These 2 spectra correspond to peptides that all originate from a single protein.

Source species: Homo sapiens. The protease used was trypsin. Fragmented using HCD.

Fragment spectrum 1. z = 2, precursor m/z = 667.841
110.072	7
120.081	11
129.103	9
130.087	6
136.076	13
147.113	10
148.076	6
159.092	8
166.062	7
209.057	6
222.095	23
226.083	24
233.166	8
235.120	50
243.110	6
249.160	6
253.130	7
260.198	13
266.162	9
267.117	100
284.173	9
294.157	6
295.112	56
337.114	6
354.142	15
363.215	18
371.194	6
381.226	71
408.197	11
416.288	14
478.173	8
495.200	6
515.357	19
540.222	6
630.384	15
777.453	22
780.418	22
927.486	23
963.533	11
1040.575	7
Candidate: MYIFGGWVPHK [95%]
Peak annotations: 110.072 -> immonium H; 120.081 -> immonium F; 129.103 -> y(1)-H2O; 130.087 -> y(1)-NH3; 136.076 -> immonium Y; 147.113 -> y(1); 159.092 -> immonium W; 235.120 -> PH internal; 266.162 -> y(2)-H2O; 267.117 -> a(2); 284.173 -> y(2); 295.112 -> b(2); 363.215 -> y(3)-H2O; 381.226 -> y(3); 408.197 -> b(3); 780.418 -> y(7); 927.486 -> y(8); 1040.575 -> y(9)

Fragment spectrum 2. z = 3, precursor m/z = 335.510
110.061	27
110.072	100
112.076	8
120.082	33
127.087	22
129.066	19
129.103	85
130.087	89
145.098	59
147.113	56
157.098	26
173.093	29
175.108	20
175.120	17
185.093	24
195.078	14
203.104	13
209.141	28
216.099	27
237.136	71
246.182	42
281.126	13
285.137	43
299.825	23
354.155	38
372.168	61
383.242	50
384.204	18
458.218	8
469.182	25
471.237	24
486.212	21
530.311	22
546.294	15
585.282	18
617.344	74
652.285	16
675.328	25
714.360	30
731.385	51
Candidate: ATTNSFHVK [99%]
Peak annotations: 110.072 -> immonium H; 120.082 -> immonium F; 129.103 -> y(1)-H2O; 130.087 -> y(1)-NH3; 145.098 -> a(2); 147.113 -> y(1); 173.093 -> b(2); 175.108 -> TT-CO internal; 185.093 -> TT-H2O internal; 203.104 -> TT internal; 209.141 -> HV-CO internal; 216.099 -> TN internal; 237.136 -> HV internal; 246.182 -> y(2); 285.137 -> FH internal; 354.155 -> SFH-H2O internal; 372.168 -> SFH internal; 383.242 -> y(3); 384.204 -> FHV internal; 471.237 -> SFHV internal; 486.212 -> NSFH internal; 530.311 -> y(4); 617.344 -> y(5); 714.360 -> y(6)-NH3; 731.385 -> y(6)

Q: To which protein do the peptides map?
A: Host cell factor 2 (HCFC2, Q9Y5Z7).

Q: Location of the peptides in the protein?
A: MYIFGGWVPHK (257-267), ATTNSFHVK (368-376).

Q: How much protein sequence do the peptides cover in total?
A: The peptides cover 20 of the 792 residues, i.e. 3%.